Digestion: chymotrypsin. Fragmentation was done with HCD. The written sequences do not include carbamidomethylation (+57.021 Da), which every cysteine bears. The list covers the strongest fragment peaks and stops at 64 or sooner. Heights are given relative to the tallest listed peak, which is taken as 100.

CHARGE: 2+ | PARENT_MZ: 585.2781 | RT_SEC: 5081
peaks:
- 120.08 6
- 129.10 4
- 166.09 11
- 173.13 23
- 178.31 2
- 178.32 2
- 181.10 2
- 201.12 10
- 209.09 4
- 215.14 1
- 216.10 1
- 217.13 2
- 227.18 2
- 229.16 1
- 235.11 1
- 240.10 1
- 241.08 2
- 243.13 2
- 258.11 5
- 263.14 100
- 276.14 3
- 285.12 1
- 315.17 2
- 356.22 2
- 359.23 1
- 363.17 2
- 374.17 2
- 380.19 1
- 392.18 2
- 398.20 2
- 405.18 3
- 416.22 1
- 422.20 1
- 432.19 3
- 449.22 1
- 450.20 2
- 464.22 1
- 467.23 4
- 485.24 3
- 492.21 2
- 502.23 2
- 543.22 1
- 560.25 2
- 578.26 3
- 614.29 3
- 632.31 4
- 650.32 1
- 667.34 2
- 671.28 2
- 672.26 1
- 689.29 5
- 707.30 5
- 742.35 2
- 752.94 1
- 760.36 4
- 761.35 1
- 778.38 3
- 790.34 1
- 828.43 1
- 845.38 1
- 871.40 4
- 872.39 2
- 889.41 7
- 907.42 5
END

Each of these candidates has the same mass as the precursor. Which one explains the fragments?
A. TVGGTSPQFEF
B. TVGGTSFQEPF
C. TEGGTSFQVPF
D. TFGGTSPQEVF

B (TVGGTSFQEPF). Matched b and y ion counts: 4 for A, 9 for B, 3 for C and 3 for D.

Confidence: confident
Annotated peaks: 120.08 immonium F, 166.09 y1, 173.13 a2, 201.12 b2, 216.10 int(GGT), 235.11 int(SF), 240.10 int(QE-18), 258.11 int(QE), 263.14 y2, 276.14 int(FQ), 315.17 b4, 363.17 int(SFQ), 374.17 y3-18, 392.18 y3, 398.20 b5-18, 405.18 int(FQE), 416.22 b5, 464.22 int(TSFQ), 485.24 b6-18, 492.21 int(SFQE), 502.23 y4-18, 632.31 b7-18, 650.32 b7, 760.36 b8-18, 761.35 b8-17, 778.38 b8, 889.41 b9-18, 907.42 b9